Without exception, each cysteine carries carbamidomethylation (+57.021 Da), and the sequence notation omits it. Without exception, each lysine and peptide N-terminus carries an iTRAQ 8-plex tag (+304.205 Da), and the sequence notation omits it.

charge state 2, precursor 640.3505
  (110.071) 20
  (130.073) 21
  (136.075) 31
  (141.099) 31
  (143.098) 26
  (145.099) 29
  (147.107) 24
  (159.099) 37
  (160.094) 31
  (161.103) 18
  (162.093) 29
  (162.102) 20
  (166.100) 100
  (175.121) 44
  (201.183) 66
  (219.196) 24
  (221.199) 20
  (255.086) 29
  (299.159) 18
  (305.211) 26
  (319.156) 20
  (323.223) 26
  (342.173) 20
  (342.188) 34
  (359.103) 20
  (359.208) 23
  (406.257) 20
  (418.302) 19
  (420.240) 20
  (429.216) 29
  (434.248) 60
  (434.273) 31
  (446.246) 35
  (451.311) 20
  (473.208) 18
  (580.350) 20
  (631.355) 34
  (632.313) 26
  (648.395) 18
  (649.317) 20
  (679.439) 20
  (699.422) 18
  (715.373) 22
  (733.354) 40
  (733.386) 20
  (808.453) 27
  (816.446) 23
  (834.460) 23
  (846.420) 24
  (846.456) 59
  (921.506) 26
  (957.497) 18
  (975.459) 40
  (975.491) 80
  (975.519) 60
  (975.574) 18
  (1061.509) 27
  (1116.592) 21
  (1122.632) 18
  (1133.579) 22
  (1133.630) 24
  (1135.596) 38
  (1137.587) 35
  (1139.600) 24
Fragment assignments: 175.121 y1 | 359.208 y3 | 446.246 y4 | 632.313 y5 | 733.354 y6 | 846.456 y7 | 434.248 b1 | 648.395 b3 | 834.460 b4 | 921.506 b5 | 342.173 y3-17 | 429.216 y4-17 | 816.446 b4-18 | 406.257 a1 | 631.355 p-18^2
Top candidate: EITWSPSR
Conf.: confident, 99%
Modified residues: only the fixed ones; Bond coverage: 6 of 7; Protein: HECT domain-containing protein (HECTD4, A0ABI7Y100); Taxon: Felis catus; Stretches of unproven order: P6-S7

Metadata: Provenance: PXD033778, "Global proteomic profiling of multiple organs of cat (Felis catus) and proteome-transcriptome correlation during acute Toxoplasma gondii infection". Species: Felis catus. The sample: time: 7 days post-infection. Digestion of the proteins employed trypsin. The experiment used TripleTOF 5600 as its mass spectrometer.